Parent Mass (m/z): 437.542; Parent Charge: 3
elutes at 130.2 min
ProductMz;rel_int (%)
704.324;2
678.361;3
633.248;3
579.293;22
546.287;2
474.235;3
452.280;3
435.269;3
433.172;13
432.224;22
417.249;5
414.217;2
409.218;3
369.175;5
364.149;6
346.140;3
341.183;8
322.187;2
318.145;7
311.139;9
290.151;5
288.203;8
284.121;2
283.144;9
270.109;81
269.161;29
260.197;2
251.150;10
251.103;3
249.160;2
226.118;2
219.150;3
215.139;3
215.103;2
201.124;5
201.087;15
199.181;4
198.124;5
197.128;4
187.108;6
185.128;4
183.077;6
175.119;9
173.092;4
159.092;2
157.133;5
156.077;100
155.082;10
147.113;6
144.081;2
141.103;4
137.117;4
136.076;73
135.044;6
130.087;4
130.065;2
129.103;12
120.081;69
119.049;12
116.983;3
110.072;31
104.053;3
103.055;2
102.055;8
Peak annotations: y1 156.077, internal PGD 270.109, imm. Y 136.076, imm. F 120.081, imm. H 110.072, y2 269.161, y4 579.293, y3 432.224, b2 201.087, internal YPGD 433.172, y2-H2O 251.150, internal PG 155.082, internal FY 311.139, internal FY-CO 283.144, a1 102.055, internal YPG 318.145, b3 364.149, internal DV-CO 187.108, b2-H2O 183.077, y4^2 290.151, internal PGDV 369.175, a2 173.092, y5 678.361, y8^2 474.235, b6 633.248, b3-H2O 346.140, y3-H2O 414.217, internal DV 215.103
Proposed sequence: EAYPGDVFYLH (99%)
Formula: C63H83N13O18
Bonds covered: 7 of 10
From protein: ATP synthase F(1) complex subunit alpha, mitochondrial (ATP5F1A, P25705)
Species: Homo sapiens
Observed mass: 1309.604 Da
Order taken from the database: E1-A2, P4-D6

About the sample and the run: Source organism: Homo sapiens. Sample conditions: material: prostate tissue, FFPE radical prostatectomy; extract: whole cell protein extract, FASP digest; method: super-SILAC spike-in, SAX fractionation, Q Exactive. Fragmentation used: HCD.